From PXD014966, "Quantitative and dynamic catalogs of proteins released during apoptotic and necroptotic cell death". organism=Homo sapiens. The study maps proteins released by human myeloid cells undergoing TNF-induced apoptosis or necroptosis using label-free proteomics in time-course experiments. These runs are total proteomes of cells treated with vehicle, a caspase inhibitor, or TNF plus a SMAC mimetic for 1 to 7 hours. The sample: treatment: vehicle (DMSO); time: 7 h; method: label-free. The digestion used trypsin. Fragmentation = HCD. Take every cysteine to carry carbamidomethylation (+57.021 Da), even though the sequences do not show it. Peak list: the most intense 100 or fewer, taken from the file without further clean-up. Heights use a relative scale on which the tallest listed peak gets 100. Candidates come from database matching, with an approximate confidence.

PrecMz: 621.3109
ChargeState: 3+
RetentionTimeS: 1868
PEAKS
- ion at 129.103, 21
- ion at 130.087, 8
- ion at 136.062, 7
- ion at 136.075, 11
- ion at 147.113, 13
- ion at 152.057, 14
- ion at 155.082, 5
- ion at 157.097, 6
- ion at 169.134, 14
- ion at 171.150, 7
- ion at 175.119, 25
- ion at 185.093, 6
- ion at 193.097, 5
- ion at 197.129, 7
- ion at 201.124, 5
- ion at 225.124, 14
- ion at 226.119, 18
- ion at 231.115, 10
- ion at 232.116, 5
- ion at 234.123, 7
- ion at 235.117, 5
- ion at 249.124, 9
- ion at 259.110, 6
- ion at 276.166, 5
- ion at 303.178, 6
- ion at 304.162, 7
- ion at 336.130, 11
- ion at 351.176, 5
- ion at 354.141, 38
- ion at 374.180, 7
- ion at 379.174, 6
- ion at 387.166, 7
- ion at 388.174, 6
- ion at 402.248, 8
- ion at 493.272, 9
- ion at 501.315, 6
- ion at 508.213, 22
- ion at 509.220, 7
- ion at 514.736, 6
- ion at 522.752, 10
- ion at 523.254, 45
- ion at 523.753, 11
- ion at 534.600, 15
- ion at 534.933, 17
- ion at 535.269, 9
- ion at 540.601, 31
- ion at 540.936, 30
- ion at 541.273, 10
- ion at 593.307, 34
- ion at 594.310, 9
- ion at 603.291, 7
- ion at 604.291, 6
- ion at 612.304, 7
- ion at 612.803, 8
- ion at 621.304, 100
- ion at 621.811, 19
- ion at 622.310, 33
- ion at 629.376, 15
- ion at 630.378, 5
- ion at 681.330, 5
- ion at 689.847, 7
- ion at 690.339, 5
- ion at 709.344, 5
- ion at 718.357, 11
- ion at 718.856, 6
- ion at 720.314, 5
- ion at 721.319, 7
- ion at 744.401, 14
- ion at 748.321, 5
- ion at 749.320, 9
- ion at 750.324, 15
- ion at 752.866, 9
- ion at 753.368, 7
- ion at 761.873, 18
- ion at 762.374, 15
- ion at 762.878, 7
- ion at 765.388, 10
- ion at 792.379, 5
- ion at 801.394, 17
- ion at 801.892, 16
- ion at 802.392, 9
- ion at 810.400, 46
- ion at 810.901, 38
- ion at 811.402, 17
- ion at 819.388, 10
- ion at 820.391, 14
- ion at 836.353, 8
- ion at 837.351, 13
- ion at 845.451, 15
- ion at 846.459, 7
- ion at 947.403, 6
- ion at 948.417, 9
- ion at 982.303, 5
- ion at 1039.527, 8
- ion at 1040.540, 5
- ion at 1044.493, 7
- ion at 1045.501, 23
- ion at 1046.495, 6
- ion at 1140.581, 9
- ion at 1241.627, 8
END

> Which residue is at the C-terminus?
Arginine, written R.

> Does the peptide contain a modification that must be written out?
Yes. The peptide carries the following: acetylation on the N-terminus.

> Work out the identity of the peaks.
175.119 -> y1, 303.178 -> y2, 402.248 -> y3, 501.315 -> y4, 629.376 -> y5, 744.401 -> y6, 845.451 -> y7, 1039.527 -> y9, 1140.581 -> y10, 1241.627 -> y11, 689.847 -> y12++, 718.357 -> y13++, 761.873 -> y14++, 810.400 -> y15++, 540.601 -> y15+++, 612.803 -> y11-NH3++, 681.330 -> y12-NH3++, 752.866 -> y14-H2O++, 801.394 -> y15-H2O++, 225.124 -> b2-H2O, 603.291 -> b6-H2O, 336.130 -> internal HTD-H2O, 354.141 -> internal HTD, 379.174 -> internal PSGH, 540.936 -> y15+++ M+1, 541.273 -> y15+++ M+2, 630.378 -> y5 M+1, 718.856 -> y13++ M+1, 753.368 -> y14-H2O++ M+1, 762.374 -> y14++ M+1, 762.878 -> y14++ M+2, 801.892 -> y15-H2O++ M+1, 802.392 -> y15-H2O++ M+2, 810.901 -> y15++ M+1, 811.402 -> y15++ M+2, 846.459 -> y7 M+1

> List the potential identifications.
  (+42.01)-SLPSGHTTGHTDQVVQR: confident